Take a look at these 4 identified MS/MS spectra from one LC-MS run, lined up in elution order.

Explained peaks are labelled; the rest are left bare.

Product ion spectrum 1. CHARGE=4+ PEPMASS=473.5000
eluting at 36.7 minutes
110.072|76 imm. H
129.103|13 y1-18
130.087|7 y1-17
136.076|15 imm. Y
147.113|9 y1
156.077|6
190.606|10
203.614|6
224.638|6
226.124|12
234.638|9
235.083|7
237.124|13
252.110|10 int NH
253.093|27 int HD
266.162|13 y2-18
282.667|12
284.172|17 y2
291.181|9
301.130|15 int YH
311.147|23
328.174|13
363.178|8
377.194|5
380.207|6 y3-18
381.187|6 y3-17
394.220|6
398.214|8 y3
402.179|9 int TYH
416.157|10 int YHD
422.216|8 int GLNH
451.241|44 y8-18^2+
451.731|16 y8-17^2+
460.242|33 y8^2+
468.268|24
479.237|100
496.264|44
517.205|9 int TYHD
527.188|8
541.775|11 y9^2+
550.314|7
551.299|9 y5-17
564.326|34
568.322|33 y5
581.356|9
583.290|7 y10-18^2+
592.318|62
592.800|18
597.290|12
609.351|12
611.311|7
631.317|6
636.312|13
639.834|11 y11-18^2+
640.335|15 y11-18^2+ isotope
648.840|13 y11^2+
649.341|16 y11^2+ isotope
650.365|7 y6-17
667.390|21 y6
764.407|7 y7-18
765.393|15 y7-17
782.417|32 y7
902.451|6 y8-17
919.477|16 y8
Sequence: [+43.0058]-NRPAILTYHDVGLNHK (90%)

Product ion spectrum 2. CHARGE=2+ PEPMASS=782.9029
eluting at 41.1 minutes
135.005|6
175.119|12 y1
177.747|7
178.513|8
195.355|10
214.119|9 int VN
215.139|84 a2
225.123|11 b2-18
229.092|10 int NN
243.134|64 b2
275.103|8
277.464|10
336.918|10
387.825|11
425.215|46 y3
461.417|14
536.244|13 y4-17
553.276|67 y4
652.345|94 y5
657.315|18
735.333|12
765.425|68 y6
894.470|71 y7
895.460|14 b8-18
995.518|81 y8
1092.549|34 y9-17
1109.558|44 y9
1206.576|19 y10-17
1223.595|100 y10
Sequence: ELVNNTELVQSYR (99%)

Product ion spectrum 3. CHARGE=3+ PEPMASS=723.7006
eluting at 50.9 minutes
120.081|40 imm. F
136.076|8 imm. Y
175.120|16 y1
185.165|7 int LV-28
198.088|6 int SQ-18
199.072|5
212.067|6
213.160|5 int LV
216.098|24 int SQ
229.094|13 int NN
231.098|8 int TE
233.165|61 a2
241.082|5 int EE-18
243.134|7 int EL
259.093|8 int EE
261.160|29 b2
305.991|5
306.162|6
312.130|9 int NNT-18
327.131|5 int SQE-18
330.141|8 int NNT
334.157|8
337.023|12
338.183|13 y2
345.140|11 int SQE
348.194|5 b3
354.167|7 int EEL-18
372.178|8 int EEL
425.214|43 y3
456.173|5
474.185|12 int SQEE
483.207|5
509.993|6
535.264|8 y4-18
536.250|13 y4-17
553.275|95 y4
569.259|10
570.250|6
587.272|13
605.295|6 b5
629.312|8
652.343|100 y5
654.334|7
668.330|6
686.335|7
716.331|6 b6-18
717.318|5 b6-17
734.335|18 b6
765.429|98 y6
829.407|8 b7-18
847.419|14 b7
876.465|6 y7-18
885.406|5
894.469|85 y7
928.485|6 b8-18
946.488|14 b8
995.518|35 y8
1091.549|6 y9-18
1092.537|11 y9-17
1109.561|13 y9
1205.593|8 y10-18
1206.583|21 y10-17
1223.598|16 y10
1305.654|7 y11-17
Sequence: LFSQEELVNNTELVQSYR (99%)

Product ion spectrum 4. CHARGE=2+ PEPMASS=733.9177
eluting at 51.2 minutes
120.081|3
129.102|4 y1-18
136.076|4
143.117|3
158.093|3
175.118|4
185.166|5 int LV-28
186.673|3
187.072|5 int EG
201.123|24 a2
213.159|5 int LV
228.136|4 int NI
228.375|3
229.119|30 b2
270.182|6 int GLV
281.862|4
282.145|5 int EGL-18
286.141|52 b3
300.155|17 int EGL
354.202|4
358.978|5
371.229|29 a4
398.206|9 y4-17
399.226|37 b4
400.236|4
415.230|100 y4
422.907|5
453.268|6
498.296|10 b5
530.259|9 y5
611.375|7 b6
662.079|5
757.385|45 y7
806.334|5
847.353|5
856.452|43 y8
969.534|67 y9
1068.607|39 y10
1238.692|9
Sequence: VEGLVLVNIDPNGK (99%)

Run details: organism=Homo sapiens. Fragmented using HCD.